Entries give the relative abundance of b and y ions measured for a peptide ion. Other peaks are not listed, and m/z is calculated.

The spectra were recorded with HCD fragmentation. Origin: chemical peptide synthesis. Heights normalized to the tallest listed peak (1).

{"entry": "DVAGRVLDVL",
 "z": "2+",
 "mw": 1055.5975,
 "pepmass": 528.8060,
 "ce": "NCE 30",
 "mz_values": [925.510, 842.509, 826.442, 771.472, 714.451, 711.415, 598.331, 499.262, 413.725, 356.211, 286.140, 231.170, 215.103, 132.102],
 "intensity_values": [0.34, 0.88, 1.00, 0.19, 0.31, 0.30, 0.04, 0.03, 0.04, 0.01, 0.04, 0.13, 0.43, 0.33],
 "assignment": ["b9", "y8", "b8", "y7", "y6", "b7", "b6", "b5", "b8++", "b7++", "b3", "y2", "b2", "y1"]}

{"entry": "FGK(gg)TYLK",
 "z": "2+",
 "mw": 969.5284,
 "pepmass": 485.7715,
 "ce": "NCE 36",
 "mz_values": [823.467, 766.446, 711.346, 548.283, 524.308, 447.235, 423.260, 383.727, 260.197, 205.097, 147.113],
 "intensity_values": [0.68, 0.70, 0.16, 0.09, 0.51, 0.22, 0.27, 0.10, 0.45, 0.16, 1.00],
 "assignment": ["y6", "y5", "b5", "b4", "y4", "b3", "y3", "y5++", "y2", "b2", "y1"]}

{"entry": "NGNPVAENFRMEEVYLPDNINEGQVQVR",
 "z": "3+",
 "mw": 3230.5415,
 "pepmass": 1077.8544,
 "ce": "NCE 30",
 "mz_values": [1644.834, 1587.722, 1488.654, 1481.771, 1473.724, 1375.664, 1368.687, 1359.611, 1275.624, 1271.634, 1156.607, 1042.564, 929.480, 875.896, 815.437, 794.365, 744.830, 741.389, 686.394, 684.847, 680.309, 501.314, 482.236, 402.246, 383.167, 286.115, 274.187, 175.119, 172.072],
 "intensity_values": [0.02, 0.05, 0.06, 0.09, 0.23, 0.07, 1.00, 0.02, 0.04, 0.07, 0.22, 0.10, 0.42, 0.02, 0.14, 0.09, 0.22, 0.05, 0.29, 0.25, 0.02, 0.06, 0.02, 0.13, 0.02, 0.20, 0.05, 0.10, 0.14],
 "assignment": ["y14", "b14", "b13", "y13", "y25++", "y23++", "y12", "b12", "y21++", "y11", "y10", "y9", "y8", "b15++", "y7", "b14++", "b13++", "y13++", "y6", "y12++", "b12++", "y4", "b5", "y3", "b4", "b3", "y2", "y1", "b2"]}

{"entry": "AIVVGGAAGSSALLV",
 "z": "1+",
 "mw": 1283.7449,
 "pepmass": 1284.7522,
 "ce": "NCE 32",
 "mz_values": [1054.589, 941.505, 870.468, 783.436, 696.404, 639.382, 568.345, 497.308, 440.287, 383.265, 284.197, 231.170, 185.128],
 "intensity_values": [0.05, 0.13, 0.15, 0.20, 0.31, 0.51, 0.77, 0.28, 0.12, 0.27, 1.00, 0.06, 0.44],
 "assignment": ["b13", "b12", "b11", "b10", "b9", "b8", "b7", "b6", "b5", "b4", "b3", "y2", "b2"]}

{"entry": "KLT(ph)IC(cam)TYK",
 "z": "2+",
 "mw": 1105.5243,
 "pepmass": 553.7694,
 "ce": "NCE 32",
 "mz_values": [978.437, 960.426, 865.353, 797.363, 696.315, 684.339, 571.254, 536.284, 423.200, 411.224, 310.176, 242.186, 147.113],
 "intensity_values": [0.12, 0.05, 0.07, 0.09, 0.05, 0.60, 0.54, 0.07, 0.07, 0.21, 0.33, 1.00, 0.75],
 "assignment": ["y7", "b7", "y6", "b6", "b5", "y5", "y4", "b4", "b3", "y3", "y2", "b2", "y1"]}

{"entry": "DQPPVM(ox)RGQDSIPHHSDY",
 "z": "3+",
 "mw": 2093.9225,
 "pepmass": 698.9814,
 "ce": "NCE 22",
 "mz_values": [926.426, 877.899, 755.311, 670.817, 341.146, 244.093],
 "intensity_values": [1.00, 0.16, 0.07, 0.02, 0.02, 0.37],
 "assignment": ["y16++", "y15++", "y6", "b12++", "b3", "b2"]}

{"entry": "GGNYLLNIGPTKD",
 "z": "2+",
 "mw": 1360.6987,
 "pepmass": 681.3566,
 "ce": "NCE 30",
 "mz_values": [1133.620, 970.557, 857.473, 845.452, 744.389, 630.346, 618.325, 517.262, 505.241, 392.156, 363.187, 262.140, 229.093, 115.050],
 "intensity_values": [0.12, 0.60, 1.00, 0.05, 0.55, 0.25, 0.09, 0.81, 0.17, 0.23, 0.08, 0.17, 0.51, 0.09],
 "assignment": ["y10", "y9", "y8", "b8", "y7", "y6", "b6", "y5", "b5", "b4", "y3", "y2", "b3", "b2"]}

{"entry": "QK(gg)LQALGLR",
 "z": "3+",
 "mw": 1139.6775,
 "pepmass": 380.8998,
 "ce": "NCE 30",
 "mz_values": [770.488, 683.383, 657.404, 612.346, 529.346, 484.288, 458.309, 371.204, 345.224, 329.206, 288.203, 242.648, 229.658, 175.119],
 "intensity_values": [0.03, 0.03, 0.04, 0.02, 0.34, 0.08, 0.42, 0.04, 1.00, 0.02, 0.06, 0.02, 0.03, 0.25],
 "assignment": ["y7", "b5", "y6", "b4", "y5", "b3", "y4", "b2", "y3", "y6++", "y2", "b3++", "y4++", "y1"]}

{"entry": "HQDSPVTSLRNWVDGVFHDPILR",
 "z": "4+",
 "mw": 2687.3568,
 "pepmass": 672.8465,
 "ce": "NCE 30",
 "mz_values": [1168.611, 969.977, 896.442, 851.107, 846.908, 818.397, 808.420, 770.078, 750.426, 741.067, 731.015, 711.350, 692.673, 613.367, 527.296, 498.340, 449.251, 381.152, 375.716, 266.125, 175.119],
 "intensity_values": [0.06, 0.24, 0.41, 0.24, 0.35, 0.24, 0.24, 0.12, 0.29, 0.12, 0.41, 0.06, 0.12, 0.35, 0.35, 1.00, 0.24, 0.06, 0.35, 0.24, 0.12],
 "assignment": ["y10", "b17++", "b16++", "y22+++", "b15++", "b14++", "y21+++", "y20+++", "y6", "y19+++", "b19+++", "b12++", "b18+++", "y5", "y9++", "y4", "y7++", "b3", "y6++", "b2", "y1"]}

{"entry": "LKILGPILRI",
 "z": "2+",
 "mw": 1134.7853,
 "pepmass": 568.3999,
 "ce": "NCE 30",
 "mz_values": [1022.708, 894.614, 781.529, 735.513, 668.445, 611.424, 525.376, 511.858, 502.853, 468.354, 401.287, 355.270, 288.203, 242.186, 132.102],
 "intensity_values": [0.02, 1.00, 0.88, 0.01, 0.87, 0.30, 0.07, 0.32, 0.02, 0.13, 0.01, 0.41, 0.02, 0.56, 0.03],
 "assignment": ["y9", "y8", "y7", "b7", "y6", "y5", "b5", "y9++", "b9++", "b4", "y3", "b3", "y2", "b2", "y1"]}

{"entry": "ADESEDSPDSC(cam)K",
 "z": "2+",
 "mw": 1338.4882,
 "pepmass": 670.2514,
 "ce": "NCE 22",
 "mz_values": [1153.431, 1024.389, 937.357, 808.314, 734.247, 693.287, 647.216, 634.733, 606.255, 577.219, 532.189, 403.146, 394.175, 316.114, 307.143, 187.071],
 "intensity_values": [0.14, 0.86, 0.53, 1.00, 0.15, 0.68, 0.16, 0.11, 0.89, 0.47, 0.14, 0.13, 0.14, 0.39, 0.11, 0.43],
 "assignment": ["y10", "y9", "y8", "y7", "b7", "y6", "b6", "y11++", "y5", "y10++", "b5", "b4", "y3", "b3", "y2", "b2"]}

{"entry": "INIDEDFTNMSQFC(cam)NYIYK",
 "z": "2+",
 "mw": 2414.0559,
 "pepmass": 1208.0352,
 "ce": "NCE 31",
 "mz_values": [1830.783, 1715.756, 1568.687, 1467.640, 1353.597, 1222.556, 1193.514, 1135.524, 1007.466, 948.431, 860.397, 847.383, 700.366, 586.324, 456.245, 423.260, 341.218, 310.176, 228.134, 147.113],
 "intensity_values": [0.03, 0.03, 0.14, 0.13, 0.15, 0.42, 0.03, 0.13, 0.31, 0.03, 0.29, 0.04, 0.16, 0.17, 0.11, 0.19, 0.08, 0.41, 1.00, 0.13],
 "assignment": ["y14", "y13", "y12", "y11", "y10", "y9", "b10", "y8", "y7", "b8", "y6", "b7", "y5", "y4", "b4", "y3", "b3", "y2", "b2", "y1"]}